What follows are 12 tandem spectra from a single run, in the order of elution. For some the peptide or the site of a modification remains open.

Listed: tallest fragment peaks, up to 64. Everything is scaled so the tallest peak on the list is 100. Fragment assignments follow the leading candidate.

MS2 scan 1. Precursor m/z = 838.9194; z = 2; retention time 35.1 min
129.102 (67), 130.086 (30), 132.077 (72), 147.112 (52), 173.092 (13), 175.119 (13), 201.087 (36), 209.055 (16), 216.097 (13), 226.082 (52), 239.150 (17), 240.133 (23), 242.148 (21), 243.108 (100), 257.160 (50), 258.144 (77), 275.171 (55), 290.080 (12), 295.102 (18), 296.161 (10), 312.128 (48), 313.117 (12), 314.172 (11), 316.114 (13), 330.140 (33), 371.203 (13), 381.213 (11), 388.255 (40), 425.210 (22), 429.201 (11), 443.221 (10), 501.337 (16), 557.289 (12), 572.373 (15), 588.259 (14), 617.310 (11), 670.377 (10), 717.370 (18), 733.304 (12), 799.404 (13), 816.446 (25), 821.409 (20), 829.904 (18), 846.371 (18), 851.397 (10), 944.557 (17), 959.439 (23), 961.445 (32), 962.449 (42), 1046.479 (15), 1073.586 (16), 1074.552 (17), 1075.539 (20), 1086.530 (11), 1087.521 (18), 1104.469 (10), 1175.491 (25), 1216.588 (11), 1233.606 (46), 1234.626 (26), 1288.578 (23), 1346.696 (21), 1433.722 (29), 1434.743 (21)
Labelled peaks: {"b2": 243.108, "y2-NH3": 258.144, "y1-H2O": 129.102, "y2": 275.171, "b2-NH3": 226.082, "y1": 147.112, "y2-H2O": 257.160, "b3-H2O": 312.128, "y10": 1233.606, "y3": 388.255, "int(EA)": 201.087, "b3": 330.140, "y1-NH3": 130.086, "y12": 1433.722, "y7": 816.446, "b10": 1175.491, "b11": 1288.578, "b4-H2O": 425.210, "int(LQ)": 242.148, "y11": 1346.696, "precursor-NH3²⁺": 829.904, "y12²⁺": 717.370, "y8": 944.557, "y9": 1073.586, "y4": 501.337, "y5": 572.373, "b10²⁺": 588.259, "int(EA-CO)": 173.092, "int(DEA)": 316.114, "int(QS)": 216.097, "b3-NH3": 313.117, "int(C[Carbamidomethyl]E)": 290.080, "y10²⁺": 617.310, "int(EAL)": 314.172, "y10-NH3": 1216.588, "b4": 443.221, "b9": 1104.469, "int(EAL-H2O)": 296.161}
Likeliest peptide: NQSLC[Carbamidomethyl]EKDEALLQK via the M+1 peak, very high, 99%

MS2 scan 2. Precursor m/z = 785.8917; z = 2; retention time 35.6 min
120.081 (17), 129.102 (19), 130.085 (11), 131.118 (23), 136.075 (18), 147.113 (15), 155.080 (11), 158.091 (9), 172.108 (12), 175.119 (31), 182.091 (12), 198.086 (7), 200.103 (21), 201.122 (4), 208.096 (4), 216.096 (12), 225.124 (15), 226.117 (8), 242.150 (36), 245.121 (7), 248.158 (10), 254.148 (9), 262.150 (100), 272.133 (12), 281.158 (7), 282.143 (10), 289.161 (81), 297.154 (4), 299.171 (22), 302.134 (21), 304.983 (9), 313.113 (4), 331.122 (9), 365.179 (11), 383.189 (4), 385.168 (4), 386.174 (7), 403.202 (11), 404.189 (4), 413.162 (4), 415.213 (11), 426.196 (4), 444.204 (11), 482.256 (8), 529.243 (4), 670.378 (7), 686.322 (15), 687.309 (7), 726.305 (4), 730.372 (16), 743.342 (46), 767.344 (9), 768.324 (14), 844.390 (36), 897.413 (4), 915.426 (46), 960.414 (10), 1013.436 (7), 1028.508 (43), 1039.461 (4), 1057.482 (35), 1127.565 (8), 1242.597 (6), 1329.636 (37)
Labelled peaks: {"y2": 289.161, "y7": 743.342, "y9": 915.426, "y10": 1028.508, "y13": 1329.636, "y8": 844.390, "b2": 242.150, "y1": 175.119, "int(SDV)": 302.134, "y6": 686.322, "b2-NH3": 225.124, "int(QS)": 216.096, "y2-NH3": 272.133, "b4": 444.204, "int(GP)": 155.080, "y1-NH3": 158.091, "int(QSD)": 331.122, "int(GPA)": 226.117, "int(QS-H2O)": 198.086, "y12": 1242.597, "y9-H2O": 897.413, "b4-H2O": 426.196, "y3": 404.189, "int(QSD-H2O)": 313.113}
Likeliest peptide: LQSDVLATGPANN[Deamidated]NR, moderate, 80%; else LQSDVLATGPAN[Deamidated]NNR, very low, 20%
The doubt is over which residue is modified.

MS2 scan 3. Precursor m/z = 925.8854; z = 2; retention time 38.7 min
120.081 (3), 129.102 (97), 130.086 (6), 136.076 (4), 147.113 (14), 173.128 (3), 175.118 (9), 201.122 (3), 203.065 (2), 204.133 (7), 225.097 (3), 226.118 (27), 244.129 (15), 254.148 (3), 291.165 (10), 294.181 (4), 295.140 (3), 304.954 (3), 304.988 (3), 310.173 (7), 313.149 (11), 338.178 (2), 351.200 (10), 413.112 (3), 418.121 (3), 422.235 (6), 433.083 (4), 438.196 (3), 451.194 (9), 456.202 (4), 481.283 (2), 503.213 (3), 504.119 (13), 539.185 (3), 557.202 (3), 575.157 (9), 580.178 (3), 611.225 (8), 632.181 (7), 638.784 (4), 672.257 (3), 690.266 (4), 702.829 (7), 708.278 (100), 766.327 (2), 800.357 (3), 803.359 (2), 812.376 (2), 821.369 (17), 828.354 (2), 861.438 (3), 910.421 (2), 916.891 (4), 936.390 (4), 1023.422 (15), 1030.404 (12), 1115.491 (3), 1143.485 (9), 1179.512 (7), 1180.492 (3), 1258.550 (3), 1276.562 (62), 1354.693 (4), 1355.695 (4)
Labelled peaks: {"y6": 708.278, "y1-H2O": 129.102, "y12": 1276.562, "y7": 821.369, "y9": 1023.422, "int(DK)": 244.129, "y1": 147.113, "b10": 1030.404, "y3": 291.165, "y4": 451.194, "b11": 1143.485, "y5": 611.225, "y13²⁺": 702.829, "y11": 1179.512, "y2": 204.133, "y1-NH3": 130.086, "y6-H2O": 690.266, "precursor-H2O²⁺": 916.891, "y8": 936.390, "y12²⁺": 638.784, "int(PGV)": 254.148, "y9-H2O²⁺": 503.213, "y12-H2O": 1258.550, "int(PC[Carbamidomethyl]C[Carbamidomethyl])": 418.121, "b5-H2O": 557.202, "b6": 672.257, "a8": 800.357, "b8": 828.354, "y7-H2O": 803.359, "int(SD)": 203.065}
Likeliest peptide: C[Pyro-carbamidomethyl]TSDKPGVSDIPC[Carbamidomethyl]C[Carbamidomethyl]SGK, moderate, 70%

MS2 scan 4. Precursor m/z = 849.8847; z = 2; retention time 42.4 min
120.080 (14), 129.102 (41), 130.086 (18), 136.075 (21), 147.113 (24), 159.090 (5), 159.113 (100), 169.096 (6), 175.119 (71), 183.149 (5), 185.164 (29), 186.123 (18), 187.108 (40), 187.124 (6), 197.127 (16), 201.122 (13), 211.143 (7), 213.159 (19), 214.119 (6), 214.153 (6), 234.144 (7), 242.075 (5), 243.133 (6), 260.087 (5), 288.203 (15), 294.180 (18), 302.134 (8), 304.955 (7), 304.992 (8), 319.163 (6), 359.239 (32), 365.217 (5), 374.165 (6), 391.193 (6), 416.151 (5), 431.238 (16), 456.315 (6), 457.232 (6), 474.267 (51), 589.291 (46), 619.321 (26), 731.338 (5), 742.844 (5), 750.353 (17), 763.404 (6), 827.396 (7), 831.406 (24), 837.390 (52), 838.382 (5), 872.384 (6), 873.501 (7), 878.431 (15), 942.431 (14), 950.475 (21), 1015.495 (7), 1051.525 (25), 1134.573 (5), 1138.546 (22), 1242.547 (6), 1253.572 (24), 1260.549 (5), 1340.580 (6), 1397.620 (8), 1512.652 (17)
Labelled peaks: {"a2": 159.113, "y7": 837.390, "y1-H2O": 129.102, "b2": 187.108, "y5": 619.321, "y9": 1051.525, "y1": 147.113, "y11": 1253.572, "y10": 1138.546, "y8": 950.475, "y2": 294.180, "y1-NH3": 130.086, "y14": 1512.652, "y6": 750.353, "y3": 431.238, "Imm-F": 120.080, "int(LS)": 201.122, "y13": 1397.620, "b3": 302.134, "b2-H2O": 169.096, "int(DGS-H2O)": 242.075, "int(DGS)": 260.087}
Likeliest peptide: SVDGSN[Deamidated]STLSMSTHFK, very high, 99%

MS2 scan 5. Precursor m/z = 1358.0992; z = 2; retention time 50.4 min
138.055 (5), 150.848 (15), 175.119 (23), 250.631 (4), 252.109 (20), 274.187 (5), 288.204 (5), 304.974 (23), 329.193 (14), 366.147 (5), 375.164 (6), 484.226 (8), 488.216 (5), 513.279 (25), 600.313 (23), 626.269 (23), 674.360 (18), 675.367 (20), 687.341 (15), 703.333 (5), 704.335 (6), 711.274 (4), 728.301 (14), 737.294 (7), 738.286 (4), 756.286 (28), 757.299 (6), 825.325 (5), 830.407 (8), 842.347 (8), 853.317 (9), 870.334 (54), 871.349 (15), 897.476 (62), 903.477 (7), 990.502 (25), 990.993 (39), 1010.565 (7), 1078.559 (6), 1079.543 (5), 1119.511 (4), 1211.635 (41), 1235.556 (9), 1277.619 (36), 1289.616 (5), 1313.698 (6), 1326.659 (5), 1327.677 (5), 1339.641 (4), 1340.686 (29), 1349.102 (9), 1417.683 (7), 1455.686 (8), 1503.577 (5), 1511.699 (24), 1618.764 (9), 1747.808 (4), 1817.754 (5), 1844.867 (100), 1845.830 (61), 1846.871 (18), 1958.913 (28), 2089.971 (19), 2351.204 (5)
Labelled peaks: {"y17": 1844.867, "y9": 897.476, "b7": 870.334, "y12": 1211.635, "b6": 756.286, "y18": 1958.913, "y5": 513.279, "y1": 175.119, "int(PYNHN)": 626.269, "y6": 600.313, "int(NH)": 252.109, "y7": 687.341, "a6": 728.301, "y3": 329.193, "precursor-NH3²⁺": 1349.102, "y22²⁺": 1235.556, "y15": 1618.764, "b7-NH3": 853.317, "y14": 1455.686, "a7": 842.347, "y10": 1010.565, "int(PYN)": 375.164, "b12": 1503.577, "y13": 1326.659, "b15": 1817.754, "y16": 1747.808, "b6-H2O": 738.286}
Likeliest peptide: DEPYNHNPEYEDSNLPLSSPSPGR via the M+1 peak, very high, 99%

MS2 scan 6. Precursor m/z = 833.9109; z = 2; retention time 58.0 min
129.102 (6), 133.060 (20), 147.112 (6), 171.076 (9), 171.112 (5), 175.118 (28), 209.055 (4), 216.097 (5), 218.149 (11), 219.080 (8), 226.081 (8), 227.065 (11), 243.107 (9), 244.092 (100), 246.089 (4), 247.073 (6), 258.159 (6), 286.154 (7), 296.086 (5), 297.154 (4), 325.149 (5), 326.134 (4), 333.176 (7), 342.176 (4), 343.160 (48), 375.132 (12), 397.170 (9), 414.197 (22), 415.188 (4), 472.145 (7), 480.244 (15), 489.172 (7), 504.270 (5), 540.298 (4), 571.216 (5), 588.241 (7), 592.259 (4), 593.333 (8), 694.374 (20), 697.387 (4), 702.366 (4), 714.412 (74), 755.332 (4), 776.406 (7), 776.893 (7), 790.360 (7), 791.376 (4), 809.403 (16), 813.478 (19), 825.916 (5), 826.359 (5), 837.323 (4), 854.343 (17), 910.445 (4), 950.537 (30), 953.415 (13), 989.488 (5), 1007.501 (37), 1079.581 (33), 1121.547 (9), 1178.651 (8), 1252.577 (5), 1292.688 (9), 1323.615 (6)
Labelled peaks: {"y6": 714.412, "int(NVE)": 343.160, "y9": 1079.581, "y8": 950.537, "y1": 175.118, "y7": 813.478, "b7": 854.343, "b8": 953.415, "b3": 375.132, "y11": 1292.688, "y10": 1178.651, "a2": 219.080, "y13²⁺": 776.406, "b5": 588.241, "b4-NH3": 472.145, "b4": 489.172, "b2": 247.073, "y4": 504.270, "b5-NH3": 571.216, "int(NVE-H2O)": 325.149, "y12-NH3²⁺": 702.366, "y9²⁺": 540.298, "y6-NH3": 697.387, "b7-NH3": 837.323, "int(QNV)": 342.176}
Likeliest peptide: N[Deamidated]MQNVEHVPLTLDR, high, 95%

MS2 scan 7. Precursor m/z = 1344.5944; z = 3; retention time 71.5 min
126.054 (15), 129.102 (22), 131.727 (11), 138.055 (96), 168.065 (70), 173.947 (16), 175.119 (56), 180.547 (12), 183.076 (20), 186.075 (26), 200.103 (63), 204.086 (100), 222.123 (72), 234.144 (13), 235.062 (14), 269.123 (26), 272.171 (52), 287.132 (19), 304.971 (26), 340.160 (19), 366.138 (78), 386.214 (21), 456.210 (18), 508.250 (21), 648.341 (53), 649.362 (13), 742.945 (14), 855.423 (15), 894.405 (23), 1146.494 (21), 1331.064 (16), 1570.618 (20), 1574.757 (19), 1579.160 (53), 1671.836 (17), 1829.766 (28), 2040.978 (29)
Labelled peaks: {"b2": 200.103, "y1": 175.119, "y5": 648.341, "y28²⁺": 1579.160, "y2": 272.171, "y16": 1829.766, "b3-H2O": 269.123, "y7": 894.405, "y9": 1146.494, "y3": 386.214, "b2-NH3": 183.076, "b4-H2O": 340.160, "b3": 287.132, "b9-H2O": 855.423}
Likeliest peptide: AQSASVESIPEVLEEC[Carbamidomethyl]TSPADHSDSASVHDMDYVNPR via the M+2 peak, high, 90%

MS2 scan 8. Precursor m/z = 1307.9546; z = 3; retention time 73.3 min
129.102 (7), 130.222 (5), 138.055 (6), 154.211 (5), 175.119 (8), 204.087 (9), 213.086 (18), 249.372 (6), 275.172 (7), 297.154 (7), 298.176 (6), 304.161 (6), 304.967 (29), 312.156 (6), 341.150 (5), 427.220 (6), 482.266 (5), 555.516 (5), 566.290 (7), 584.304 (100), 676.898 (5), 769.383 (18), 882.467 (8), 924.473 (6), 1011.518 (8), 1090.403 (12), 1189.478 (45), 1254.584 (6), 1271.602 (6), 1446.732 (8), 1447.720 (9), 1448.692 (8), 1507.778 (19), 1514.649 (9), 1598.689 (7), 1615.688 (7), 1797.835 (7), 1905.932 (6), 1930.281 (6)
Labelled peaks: {"y5": 584.304, "b11": 1189.478, "y14": 1507.778, "int(PD)": 213.086, "y7": 769.383, "b10": 1090.403, "b14": 1514.649, "y9": 1011.518, "y8": 882.467, "b15": 1615.688, "y5-H2O": 566.290, "y2": 275.172, "y1-H2O": 129.102, "int(PAQ)": 297.154, "int(PDIT)": 427.220, "int(VPD)": 312.156, "int(PLS)": 298.176}
Likeliest peptide: TGDYHESEGNVPDITPLSTPDVSPAQSLELGQPPDQK via the M+3 peak, high, 90%

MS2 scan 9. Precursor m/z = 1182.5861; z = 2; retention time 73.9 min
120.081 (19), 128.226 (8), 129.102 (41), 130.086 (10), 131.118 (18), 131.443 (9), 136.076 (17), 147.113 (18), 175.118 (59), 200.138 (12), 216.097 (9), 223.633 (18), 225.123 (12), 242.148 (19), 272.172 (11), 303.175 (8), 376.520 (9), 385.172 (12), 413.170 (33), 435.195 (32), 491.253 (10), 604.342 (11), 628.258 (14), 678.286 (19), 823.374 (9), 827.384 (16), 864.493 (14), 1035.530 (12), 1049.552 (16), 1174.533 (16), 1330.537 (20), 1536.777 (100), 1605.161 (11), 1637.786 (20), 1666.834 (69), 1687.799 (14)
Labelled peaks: {"y13": 1536.777, "y1": 175.118, "Imm-F": 120.081, "b8": 827.384, "y7": 864.493, "int(PEGESQ)": 628.258, "b2": 200.138, "y5": 604.342, "y4": 491.253, "y2": 303.175}
Likeliest peptide: KAPEGESQPMTEVDLFISTQR via the M+1 peak, high, 90%

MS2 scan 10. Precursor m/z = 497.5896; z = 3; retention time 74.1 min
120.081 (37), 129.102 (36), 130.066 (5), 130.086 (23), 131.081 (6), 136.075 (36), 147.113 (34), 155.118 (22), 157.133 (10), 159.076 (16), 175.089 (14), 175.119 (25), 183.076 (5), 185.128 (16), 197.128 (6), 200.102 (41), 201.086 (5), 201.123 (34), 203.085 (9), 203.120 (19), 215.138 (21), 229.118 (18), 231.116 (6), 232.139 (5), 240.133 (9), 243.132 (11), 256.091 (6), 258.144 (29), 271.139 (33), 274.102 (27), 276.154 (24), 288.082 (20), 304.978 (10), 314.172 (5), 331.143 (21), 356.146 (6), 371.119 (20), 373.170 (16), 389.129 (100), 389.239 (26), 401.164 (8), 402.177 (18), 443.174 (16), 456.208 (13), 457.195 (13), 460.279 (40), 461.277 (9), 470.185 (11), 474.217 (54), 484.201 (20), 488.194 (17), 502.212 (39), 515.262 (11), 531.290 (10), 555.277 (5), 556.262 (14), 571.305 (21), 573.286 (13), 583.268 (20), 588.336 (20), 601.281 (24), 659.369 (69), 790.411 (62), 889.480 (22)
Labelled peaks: {"b4": 389.129, "y6": 659.369, "y7": 790.411, "a5": 474.217, "int(AQ)": 200.102, "y4": 460.279, "b5": 502.212, "y1-H2O": 129.102, "int(DI-CO)": 201.123, "y1": 147.113, "int(AQA)": 271.139, "y2-H2O": 258.144, "b3": 274.102, "y3": 389.239, "b6": 601.281, "y2": 276.154, "y1-NH3": 130.086, "y8": 889.480, "y5-NH3": 571.305, "int(MAQ)": 331.143, "int(LE-CO)": 215.138, "b6-H2O": 583.268, "y5": 588.336, "int(GDD)": 288.082, "b5-H2O": 484.201, "b4-H2O": 371.119, "int(VM-CO)": 203.120, "int(MAQA)": 402.177, "int(DI)": 229.118, "b2": 159.076, "int(AL)": 185.128, "int(MA-CO)": 175.089, "a6": 573.286, "int(LE)": 243.132, "int(AL-CO)": 157.133, "int(MA)": 203.085, "int(GDDI)": 401.164, "b3-H2O": 256.091, "a2": 131.081, "int(VM)": 231.116, "int(ALE)": 314.172, "y2-NH3²⁺": 130.066}
Likeliest peptide: TGDDIVVMAQALEK via the M+1 peak, very high, 99%

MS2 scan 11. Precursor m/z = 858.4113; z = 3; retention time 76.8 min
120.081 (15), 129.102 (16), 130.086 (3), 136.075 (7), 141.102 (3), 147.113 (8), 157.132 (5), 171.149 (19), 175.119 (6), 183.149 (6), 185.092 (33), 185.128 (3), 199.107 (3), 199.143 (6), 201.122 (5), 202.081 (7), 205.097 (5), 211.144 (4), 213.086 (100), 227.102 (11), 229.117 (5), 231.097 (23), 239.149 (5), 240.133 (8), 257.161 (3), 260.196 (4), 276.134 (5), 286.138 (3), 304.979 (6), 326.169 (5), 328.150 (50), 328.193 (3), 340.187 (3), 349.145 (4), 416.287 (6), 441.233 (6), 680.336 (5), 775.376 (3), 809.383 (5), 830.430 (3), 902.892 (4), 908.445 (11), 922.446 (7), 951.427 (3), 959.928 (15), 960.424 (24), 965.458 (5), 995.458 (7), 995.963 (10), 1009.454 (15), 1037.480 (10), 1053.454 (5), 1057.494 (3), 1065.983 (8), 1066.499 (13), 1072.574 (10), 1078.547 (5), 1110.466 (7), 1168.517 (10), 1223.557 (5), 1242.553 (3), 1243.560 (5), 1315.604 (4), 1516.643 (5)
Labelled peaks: {"y2-H2O": 213.086, "y3": 328.150, "b16²⁺+i": 960.424, "y2": 231.097, "b16²⁺": 959.928, "b17²⁺": 1009.454, "b2-H2O²⁺": 120.081, "b7": 908.445, "b18²⁺": 1065.983, "b2-NH3": 240.133, "y4": 441.233, "int(LP-CO)": 183.149, "int(LPD)": 326.169, "b5": 680.336, "b6": 809.383, "b9": 1078.547, "int(QF)": 276.134, "int(EV-CO)": 201.122, "b2-H2O": 239.149, "int(EV)": 229.117, "b8": 965.458, "b15²⁺": 902.892, "int(LP)": 211.144, "b2": 257.161, "b16-NH3²⁺": 951.427, "b18-NH3²⁺": 1057.494, "int(EVG)": 286.138}
Likeliest peptide: KQFFEEVGIETDEDHNVLLPDP via the M+2 peak, very high, 99%

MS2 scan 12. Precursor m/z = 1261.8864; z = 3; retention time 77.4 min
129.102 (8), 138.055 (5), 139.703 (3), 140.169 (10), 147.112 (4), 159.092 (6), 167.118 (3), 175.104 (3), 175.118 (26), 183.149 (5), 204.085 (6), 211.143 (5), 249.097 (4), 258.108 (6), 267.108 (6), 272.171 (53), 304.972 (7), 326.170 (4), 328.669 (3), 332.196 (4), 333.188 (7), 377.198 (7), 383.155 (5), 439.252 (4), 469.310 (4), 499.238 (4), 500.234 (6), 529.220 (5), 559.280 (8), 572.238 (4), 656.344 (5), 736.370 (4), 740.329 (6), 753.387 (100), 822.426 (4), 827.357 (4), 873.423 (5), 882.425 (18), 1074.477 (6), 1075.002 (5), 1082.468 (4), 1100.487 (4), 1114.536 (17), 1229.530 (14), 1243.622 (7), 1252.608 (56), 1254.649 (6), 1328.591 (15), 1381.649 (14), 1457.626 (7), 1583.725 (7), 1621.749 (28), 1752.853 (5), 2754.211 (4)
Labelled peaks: {"y7": 753.387, "y12": 1252.608, "y1": 175.118, "y8": 882.425, "b11": 1328.591, "y13": 1381.649, "b10": 1229.530, "y5": 559.280, "y3": 333.188, "y7²⁺": 377.198, "b12": 1457.626, "int(PSSVE)": 500.234, "Imm-W": 159.092, "int(QE)": 258.108, "b6": 740.329, "y6": 656.344, "y16": 1752.853, "int(VEP)": 326.170, "b9-H2O": 1082.468, "b9": 1100.487, "y7-NH3": 736.370, "b7": 827.357, "y6²⁺": 328.669}
Likeliest peptide: SLESHWSSWEVEGSWDQGWQEPSSVEPPPEGTR via the M+1 peak, high, 85%

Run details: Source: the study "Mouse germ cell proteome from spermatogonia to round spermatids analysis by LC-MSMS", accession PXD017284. Sample from Mus musculus. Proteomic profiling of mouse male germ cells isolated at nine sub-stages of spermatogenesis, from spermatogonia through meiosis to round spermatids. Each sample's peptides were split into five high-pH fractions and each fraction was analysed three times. Experimental condition: material: male germ cells; time: round spermatids; fraction: fraction 1. For digestion, trypsin was used. MS/MS on Q Exactive HF, fragmentation by HCD.